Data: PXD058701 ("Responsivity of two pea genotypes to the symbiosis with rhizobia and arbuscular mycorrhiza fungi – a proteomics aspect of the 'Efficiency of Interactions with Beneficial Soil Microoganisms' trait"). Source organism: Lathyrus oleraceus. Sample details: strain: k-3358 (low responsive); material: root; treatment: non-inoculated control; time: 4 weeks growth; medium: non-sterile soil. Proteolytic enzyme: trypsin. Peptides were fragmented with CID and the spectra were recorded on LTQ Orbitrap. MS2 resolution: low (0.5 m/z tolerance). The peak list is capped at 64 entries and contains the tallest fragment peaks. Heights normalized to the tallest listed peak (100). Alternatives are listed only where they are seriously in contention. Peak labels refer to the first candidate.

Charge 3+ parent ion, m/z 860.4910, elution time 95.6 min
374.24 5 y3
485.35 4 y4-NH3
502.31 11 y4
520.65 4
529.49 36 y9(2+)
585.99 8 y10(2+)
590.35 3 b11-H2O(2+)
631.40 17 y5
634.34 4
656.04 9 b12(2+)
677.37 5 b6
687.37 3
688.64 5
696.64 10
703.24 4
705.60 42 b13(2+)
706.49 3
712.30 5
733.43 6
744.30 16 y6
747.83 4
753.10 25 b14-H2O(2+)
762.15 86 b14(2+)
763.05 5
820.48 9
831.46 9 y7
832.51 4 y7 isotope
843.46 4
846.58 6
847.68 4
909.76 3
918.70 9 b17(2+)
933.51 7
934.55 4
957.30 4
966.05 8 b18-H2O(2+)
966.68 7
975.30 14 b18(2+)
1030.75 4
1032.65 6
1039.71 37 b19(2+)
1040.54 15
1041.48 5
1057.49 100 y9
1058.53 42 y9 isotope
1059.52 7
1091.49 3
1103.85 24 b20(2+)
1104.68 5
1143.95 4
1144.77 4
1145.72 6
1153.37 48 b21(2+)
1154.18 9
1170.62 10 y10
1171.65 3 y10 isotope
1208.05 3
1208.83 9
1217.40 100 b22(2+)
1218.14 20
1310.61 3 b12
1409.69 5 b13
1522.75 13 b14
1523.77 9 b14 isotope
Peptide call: FTEPTTPKPVVIVLPESLEQVQK [strong]
Mass error: +9.8 ppm; Backbone bonds with an ion: 11 of 22; Observed mass: 2578.451 Da; Order not fixed by the main ion series: F1-T6, P7-I12, P15-E16